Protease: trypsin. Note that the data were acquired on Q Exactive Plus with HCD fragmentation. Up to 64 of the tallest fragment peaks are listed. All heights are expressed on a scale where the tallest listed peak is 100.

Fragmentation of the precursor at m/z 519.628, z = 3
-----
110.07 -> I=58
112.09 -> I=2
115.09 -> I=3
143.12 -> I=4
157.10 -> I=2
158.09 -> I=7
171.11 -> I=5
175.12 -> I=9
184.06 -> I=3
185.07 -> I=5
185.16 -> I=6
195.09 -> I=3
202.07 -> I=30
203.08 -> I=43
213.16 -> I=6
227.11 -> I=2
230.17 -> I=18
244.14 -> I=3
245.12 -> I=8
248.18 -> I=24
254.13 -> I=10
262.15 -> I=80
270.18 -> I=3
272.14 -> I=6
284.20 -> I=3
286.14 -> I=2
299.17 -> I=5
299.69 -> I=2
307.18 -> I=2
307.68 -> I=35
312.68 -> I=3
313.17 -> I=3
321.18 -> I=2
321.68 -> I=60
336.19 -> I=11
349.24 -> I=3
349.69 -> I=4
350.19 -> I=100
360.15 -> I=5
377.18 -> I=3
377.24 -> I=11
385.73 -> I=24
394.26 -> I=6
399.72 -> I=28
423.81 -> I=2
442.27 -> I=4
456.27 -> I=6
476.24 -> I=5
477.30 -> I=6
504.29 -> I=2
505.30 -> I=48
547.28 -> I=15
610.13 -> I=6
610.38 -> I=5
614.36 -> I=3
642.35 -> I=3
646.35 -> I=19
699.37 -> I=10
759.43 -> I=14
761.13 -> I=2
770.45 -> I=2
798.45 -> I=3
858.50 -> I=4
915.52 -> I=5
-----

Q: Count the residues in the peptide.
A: 12 amino acid residues.

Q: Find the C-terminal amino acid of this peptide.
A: Arginine, i.e. R.

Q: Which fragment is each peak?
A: 110.07 H immonium | 112.09 R-NH3 immonium | 143.12 VA-CO internal | 157.10 GV internal | 158.09 y1-NH3 | 171.11 VA internal | 175.12 y1 | 185.16 VI-CO internal | 195.09 HG internal | 213.16 VI internal | 230.17 whole tag | 244.14 y2-H2O | 245.12 y2-NH3 | 262.15 y2 | 270.18 GVI internal | 284.20 IVA internal | 286.14 AVD internal | 312.68 b3-H2O++ | 313.17 b3-NH3++ | 321.68 b3++ | 349.24 a1 | 350.19 b4++ | 360.15 y3-NH3 | 377.18 y3 | 377.24 b1 | 399.72 b5++ | 456.27 b6++ | 476.24 y4 | 477.30 a2 | 505.30 b2 | 547.28 y5 | 614.36 a3 | 642.35 b3 | 646.35 y6 | 699.37 b4 | 759.43 y7 | 770.45 a5 | 798.45 b5 | 858.50 y8 | 915.52 y9

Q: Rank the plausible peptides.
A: (+229.16)-FQHGVIVAVDSR
How sure: 0.99